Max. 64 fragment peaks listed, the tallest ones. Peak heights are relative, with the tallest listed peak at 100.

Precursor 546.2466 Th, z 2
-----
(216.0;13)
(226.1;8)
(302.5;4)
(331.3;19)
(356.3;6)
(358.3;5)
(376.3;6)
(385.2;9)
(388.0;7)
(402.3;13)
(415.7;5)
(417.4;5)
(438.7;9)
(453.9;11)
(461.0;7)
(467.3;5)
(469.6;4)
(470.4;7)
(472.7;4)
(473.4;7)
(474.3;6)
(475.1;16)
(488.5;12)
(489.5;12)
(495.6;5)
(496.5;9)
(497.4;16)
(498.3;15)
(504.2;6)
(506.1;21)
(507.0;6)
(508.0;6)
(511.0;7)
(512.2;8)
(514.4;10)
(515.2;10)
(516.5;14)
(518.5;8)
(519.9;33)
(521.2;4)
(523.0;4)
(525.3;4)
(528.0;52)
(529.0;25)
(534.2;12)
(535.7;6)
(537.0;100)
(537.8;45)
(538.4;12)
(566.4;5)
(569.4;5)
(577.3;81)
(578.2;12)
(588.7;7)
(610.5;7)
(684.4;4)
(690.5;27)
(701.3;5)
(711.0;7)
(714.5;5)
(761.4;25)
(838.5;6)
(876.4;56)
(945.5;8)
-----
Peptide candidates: {"TNDAIADDEK": "firm, 99%"}
Formula: C43H70N12O21
Precursor mass error: +0.7 ppm
Explained intensity: 49%
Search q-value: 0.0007
Marked peaks: 506.1 y4, 577.3 y5, 690.5 y6, 761.4 y7, 876.4 y8, 438.7 y8++, 216.0 b2, 331.3 b3, 402.3 b4, 515.2 b5, 701.3 b7, 945.5 b9, 385.2 b4-NH3, 497.4 b5-H2O, 569.4 b6-NH3, 684.4 b7-NH3, 537.0 p-H2O++, 507.0 y4 isotope, 578.2 y5 isotope

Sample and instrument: The study's record names Bathymodiolus thermophilus and Bathymodiolus azoricus. The proteins had been digested by trypsin. Fragment m/z values are accurate only to about 0.5.